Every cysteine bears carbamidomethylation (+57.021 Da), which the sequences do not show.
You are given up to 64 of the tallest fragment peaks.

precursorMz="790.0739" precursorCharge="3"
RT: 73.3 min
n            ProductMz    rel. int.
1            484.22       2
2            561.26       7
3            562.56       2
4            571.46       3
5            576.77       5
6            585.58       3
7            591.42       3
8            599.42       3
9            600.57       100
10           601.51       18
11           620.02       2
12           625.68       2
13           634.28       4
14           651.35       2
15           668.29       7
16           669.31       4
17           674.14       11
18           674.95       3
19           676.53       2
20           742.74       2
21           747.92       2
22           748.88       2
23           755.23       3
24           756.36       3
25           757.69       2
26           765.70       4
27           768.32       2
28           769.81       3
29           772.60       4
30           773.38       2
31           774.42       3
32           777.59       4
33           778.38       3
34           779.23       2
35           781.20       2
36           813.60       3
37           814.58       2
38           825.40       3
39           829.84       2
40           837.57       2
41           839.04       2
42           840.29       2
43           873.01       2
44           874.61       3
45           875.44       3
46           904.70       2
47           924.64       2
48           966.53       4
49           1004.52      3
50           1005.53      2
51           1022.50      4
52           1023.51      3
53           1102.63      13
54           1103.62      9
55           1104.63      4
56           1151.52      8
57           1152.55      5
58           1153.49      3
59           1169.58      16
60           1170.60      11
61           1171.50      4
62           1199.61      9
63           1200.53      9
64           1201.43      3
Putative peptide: ESTAIKDYNFPPMTVIGELDK - 90%
PTMs: none
Chemical formula: C106H166N24O35S
Monoisotopic mass: 2367.1668 Da
Mass error: +13.9 ppm
Bonds covered: 4 of 20
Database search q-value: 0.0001
Measured neutral mass: 2367.200 Da
Matched peaks: y5+ = 561.26, y8+ = 874.61, y11+ = 1199.61, y11++ = 600.57, y12++ = 674.14, b9+ = 1022.50, b10+ = 1169.58, b13++ = 747.92, b5-H2O+ = 484.22, b9-H2O+ = 1004.52, b10-H2O+ = 1151.52, y10+ or b20-H2O++ = 1102.63, b9+ iso1 = 1023.51, b10+ iso1 = 1170.60

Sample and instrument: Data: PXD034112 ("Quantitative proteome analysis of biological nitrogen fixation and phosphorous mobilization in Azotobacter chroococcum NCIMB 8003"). Experimental condition: organism: Azotobacter chroococcum; strain: NCIMB 8003; material: cells. The proteins underwent trypsin digestion. Mass spectrometer: Orbitrap Fusion. Fragmentation method: CID. Fragment m/z values are accurate only to about 0.5.